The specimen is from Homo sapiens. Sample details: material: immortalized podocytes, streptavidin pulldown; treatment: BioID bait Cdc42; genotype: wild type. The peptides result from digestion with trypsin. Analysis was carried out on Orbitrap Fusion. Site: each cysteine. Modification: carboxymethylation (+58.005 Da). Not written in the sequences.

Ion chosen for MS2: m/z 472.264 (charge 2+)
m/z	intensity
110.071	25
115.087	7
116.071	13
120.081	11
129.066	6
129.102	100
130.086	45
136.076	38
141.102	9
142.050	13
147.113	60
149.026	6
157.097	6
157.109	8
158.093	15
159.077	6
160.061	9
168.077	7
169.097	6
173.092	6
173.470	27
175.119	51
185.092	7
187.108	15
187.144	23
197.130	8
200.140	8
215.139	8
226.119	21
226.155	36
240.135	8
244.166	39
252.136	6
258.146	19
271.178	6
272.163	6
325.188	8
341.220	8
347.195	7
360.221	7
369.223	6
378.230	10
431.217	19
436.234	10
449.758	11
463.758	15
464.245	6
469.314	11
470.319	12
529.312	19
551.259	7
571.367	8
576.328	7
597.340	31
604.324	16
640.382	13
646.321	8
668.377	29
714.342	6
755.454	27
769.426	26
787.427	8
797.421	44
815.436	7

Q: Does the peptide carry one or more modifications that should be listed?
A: Nope.

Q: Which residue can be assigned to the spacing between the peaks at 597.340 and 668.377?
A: The residue matching the gap of 71.037 is alanine (A), residue mass 71.037.

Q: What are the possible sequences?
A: RPLTEAEK
Estimated probability: 0.90
Competing matches: -

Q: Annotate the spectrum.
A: 129.10 [y_1-H2O+], 130.09 [y_1-NH3+], 147.11 [y_1+], 258.15 [y_2-H2O+], 347.20 [y_3+], 463.76 [p-NH3++], 597.34 [b_5+], 640.38 [a_6+], 668.38 [b_6+], 769.43 [a_7+], 787.43 [y_7+], 797.42 [b_7+]

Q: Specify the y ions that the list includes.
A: y1, y3 and y7.